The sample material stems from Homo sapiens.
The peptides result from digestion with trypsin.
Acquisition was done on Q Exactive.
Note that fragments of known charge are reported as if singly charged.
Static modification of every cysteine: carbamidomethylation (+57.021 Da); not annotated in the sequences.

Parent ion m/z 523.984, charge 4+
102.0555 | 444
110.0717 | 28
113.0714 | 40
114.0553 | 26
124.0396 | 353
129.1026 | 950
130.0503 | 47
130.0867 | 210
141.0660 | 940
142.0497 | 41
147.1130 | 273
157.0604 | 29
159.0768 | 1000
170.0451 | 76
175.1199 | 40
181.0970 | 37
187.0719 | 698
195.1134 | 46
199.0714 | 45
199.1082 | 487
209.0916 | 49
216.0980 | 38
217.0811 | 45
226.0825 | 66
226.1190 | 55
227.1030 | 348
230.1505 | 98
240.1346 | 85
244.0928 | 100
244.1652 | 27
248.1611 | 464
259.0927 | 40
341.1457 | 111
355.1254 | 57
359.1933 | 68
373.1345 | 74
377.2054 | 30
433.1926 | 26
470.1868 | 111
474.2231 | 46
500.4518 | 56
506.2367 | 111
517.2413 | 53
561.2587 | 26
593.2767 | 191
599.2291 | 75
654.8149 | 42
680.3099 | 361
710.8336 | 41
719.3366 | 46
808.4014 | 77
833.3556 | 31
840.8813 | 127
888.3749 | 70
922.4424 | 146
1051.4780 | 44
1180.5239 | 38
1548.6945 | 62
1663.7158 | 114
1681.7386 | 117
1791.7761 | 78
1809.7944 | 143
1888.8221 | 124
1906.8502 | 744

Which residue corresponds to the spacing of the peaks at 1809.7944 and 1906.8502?
That is a gap of 97.0558, so it matches proline (P) (residue mass 97.0528).

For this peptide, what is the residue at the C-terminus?
Residue: lysine (K).

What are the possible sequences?
GEPENEEKEENKSSEETK
Probability: 99%

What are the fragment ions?
imm(E) 102.0555, y1-H2O 129.1026, y1-NH3 130.0867, y1 147.1130, a2 159.0768, b2 187.0719, internal-SE-H2O 199.0714, internal-EP-CO 199.1082, internal-EP-H2O 209.0916, internal-EN-CO 216.0980, internal-SE 217.0811, internal-EN-H2O 226.0825, internal-EP 227.1030, y2-H2O 230.1505, internal-EN 244.0928, y2 248.1611, internal-EE 259.0927, internal-PEN 341.1457, internal-ENE-H2O 355.1254, y3-H2O 359.1933, internal-ENE 373.1345, y3 377.2054, internal-EPEN 470.1868, y4 506.2367, y9-H2O++ 517.2413, y5 593.2767, internal-PENEE 599.2291, y11++ 654.8149, y6 680.3099, y12-NH3++ 710.8336, y12++ 719.3366, y7 808.4014, y14++ 840.8813, y8 922.4424, y9 1051.4780, y10 1180.5239, y13-H2O 1548.6945, y14-NH3 1663.7158, y15-H2O 1791.7761, y15 1809.7944, y16-H2O 1888.8221, y16 1906.8502

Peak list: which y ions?
y1, y2, y3, y4, y5, y6, y7, y8, y9, y10, y11, y12, y14, y15 and y16.

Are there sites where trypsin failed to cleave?
n = 2; after K8 and K12.